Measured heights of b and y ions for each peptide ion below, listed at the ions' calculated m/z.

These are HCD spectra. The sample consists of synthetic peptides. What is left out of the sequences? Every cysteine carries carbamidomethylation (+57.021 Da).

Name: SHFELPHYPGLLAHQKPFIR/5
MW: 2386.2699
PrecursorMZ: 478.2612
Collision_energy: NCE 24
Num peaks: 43
175.119 4 y1
225.098 72 b2
266.666 15 y4^2+
288.203 6 y2
309.184 22 y7^3+
330.713 2 y5^2+
332.863 14 y8^3+
356.177 2 b6^2+
370.557 17 y9^3+
372.167 9 b3
394.742 6 y6^2+
424.706 45 b7^2+
435.271 7 y3
459.610 100 y12^3+
463.272 62 y7^2+
498.791 70 y8^2+
501.209 9 b4
506.238 29 b8^2+
513.965 19 y13^3+
532.324 26 y4
533.940 3 b14^3+
555.333 31 y9^2+
559.651 23 y14^3+
583.275 48 b10^2+
592.002 27 y15^3+
611.875 6 y10^2+
614.293 16 b5
619.325 8 b16^3+
629.697 21 y16^3+
639.817 69 b11^2+
640.385 21 y11^2+
660.419 10 y5
672.711 10 y17^3+
688.912 40 y12^2+
696.359 19 b12^2+
711.346 7 b6
731.878 6 b13^2+
770.443 5 y13^2+
788.478 11 y6
848.405 5 b7
925.537 2 y7
1011.468 6 b8
1165.542 1 b10

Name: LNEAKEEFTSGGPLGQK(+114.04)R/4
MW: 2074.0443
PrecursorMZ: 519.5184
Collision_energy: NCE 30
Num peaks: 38
175.119 7 y1
228.134 17 b2
273.161 3 y3^2+
301.672 6 y4^2+
357.177 4 b3
406.741 47 y6^2+
417.257 12 y2
428.214 3 b4
435.251 17 y7^2+
463.762 15 y8^2+
481.235 1 b8^2+
507.278 17 y9^2+
531.759 2 b9^2+
545.315 22 y3
549.953 1 y14^3+
557.802 9 y10^2+
573.632 2 y15^3+
602.337 100 y4
603.786 1 b11^2+
616.646 4 y16^3+
631.336 3 y11^2+
632.296 7 b12^2+
654.661 8 y17^3+
685.352 1 b6
715.421 21 y5
760.379 2 y13^2+
812.474 16 y6
814.394 5 b7
824.426 2 y14^2+
859.945 2 y15^2+
869.495 6 y7
924.466 1 y16^2+
926.517 9 y8
961.463 4 b8
1013.549 5 y9
1062.510 1 b9
1114.596 1 y10
1263.585 1 b12

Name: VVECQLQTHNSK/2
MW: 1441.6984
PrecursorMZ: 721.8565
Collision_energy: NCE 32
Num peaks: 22
147.113 15 y1
199.144 100 b2
234.145 28 y2
328.187 26 b3
348.188 49 y3
485.247 52 y4
488.217 9 b4
558.267 47 y9^2+
586.294 84 y5
616.276 9 b5
622.788 73 y10^2+
672.322 43 y11^2+
714.353 58 y6
729.360 10 b6
827.437 67 y7
857.419 4 b7
955.496 39 y8
1095.525 5 b9
1115.526 63 y9
1209.568 10 b10
1244.569 92 y10
1343.637 6 y11

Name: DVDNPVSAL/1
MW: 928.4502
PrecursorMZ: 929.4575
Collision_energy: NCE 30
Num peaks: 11
215.103 43 b2
290.171 17 y3
330.130 22 b3
389.239 5 y4
444.173 80 b4
486.292 100 y5
541.225 64 b5
600.335 6 y6
640.294 20 b6
727.326 14 b7
798.363 14 b8